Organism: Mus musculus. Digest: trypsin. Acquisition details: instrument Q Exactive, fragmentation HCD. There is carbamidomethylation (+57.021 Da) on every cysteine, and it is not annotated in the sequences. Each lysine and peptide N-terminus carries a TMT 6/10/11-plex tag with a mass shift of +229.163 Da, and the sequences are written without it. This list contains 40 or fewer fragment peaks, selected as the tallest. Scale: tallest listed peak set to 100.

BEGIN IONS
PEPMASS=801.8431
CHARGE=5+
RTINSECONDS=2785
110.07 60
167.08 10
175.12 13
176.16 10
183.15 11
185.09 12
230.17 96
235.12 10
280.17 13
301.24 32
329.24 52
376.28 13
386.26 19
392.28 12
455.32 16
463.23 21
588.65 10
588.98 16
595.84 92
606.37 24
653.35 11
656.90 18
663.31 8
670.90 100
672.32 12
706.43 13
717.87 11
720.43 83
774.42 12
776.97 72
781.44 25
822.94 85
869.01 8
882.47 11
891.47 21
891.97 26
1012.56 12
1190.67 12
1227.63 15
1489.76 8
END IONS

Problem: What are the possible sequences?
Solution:
#1 VPKPTTEEVLPSLTSADHPLEDGLKAESGGSR (0.99)

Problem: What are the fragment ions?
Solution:
110.07 → imm. H
167.08 → int. PS-H2O
175.12 → y1
185.09 → int. PS
230.17 → tag ion
235.12 → int. HP
301.24 → a1
329.24 → b1
392.28 → b3++
455.32 → int. PK
463.23 → y5
595.84 → y10++
606.37 → b7++
653.35 → y11++
663.31 → y7
670.90 → b8++
717.87 → y12++
720.43 → b9++
774.42 → y13++
776.97 → b10++
822.94 → y14++
869.01 → b12++
882.47 → y15-H2O++
891.47 → y15++
891.97 → y15++ 13C
1190.67 → y10

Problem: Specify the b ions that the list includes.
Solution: b1, b3, b7, b8, b9, b10 and b12.

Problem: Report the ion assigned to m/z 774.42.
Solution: Ion y13++ is the peak at m/z 774.42: the last 13 residues (LEDGLKAESGGSR), charge 2+.

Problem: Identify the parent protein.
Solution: Microtubule-associated protein (Map4, A0A0G2JFH2), residues 301 to 332.

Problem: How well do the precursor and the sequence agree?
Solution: m/z calculated: 801.8408. Resulting error: +2.9 ppm.